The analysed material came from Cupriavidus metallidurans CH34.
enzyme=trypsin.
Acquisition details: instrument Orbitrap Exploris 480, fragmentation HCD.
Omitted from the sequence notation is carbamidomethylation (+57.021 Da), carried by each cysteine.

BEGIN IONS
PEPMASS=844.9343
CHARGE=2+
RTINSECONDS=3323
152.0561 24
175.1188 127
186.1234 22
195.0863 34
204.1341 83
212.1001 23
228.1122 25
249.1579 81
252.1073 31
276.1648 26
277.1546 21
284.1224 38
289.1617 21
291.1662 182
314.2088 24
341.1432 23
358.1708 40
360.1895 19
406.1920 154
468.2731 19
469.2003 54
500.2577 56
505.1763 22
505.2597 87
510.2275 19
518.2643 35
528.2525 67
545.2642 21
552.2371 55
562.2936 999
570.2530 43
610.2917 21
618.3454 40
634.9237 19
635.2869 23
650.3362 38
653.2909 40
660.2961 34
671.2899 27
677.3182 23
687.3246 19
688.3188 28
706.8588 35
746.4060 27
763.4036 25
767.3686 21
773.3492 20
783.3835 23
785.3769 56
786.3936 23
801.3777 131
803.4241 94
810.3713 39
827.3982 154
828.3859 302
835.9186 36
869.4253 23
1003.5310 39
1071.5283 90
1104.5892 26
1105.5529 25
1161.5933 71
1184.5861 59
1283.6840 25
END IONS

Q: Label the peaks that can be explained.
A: 186.1234 y_2-H2O+; 204.1341 y_2+; 249.1579 a_2+; 252.1073 internal GGH; 277.1546 b_2+; 291.1662 y_3+; 406.1920 y_4+; 500.2577 a_5+; 505.2597 y_5+; 528.2525 b_5+; 618.3454 y_6+; 706.8588 y_16++; 746.4060 y_8+; 763.4036 y_17++; 773.3492 b_8+; 786.3936 y_9-NH3+; 803.4241 y_9+; 835.9186 precursor-H2O++; 1003.5310 y_11+; 1071.5283 b_12+; 1104.5892 y_12+; 1161.5933 y_13+; 1184.5861 b_13+; 1283.6840 b_14+

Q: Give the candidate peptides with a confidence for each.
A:
- YLGGHGTSIGGAIVDSGK (0.99)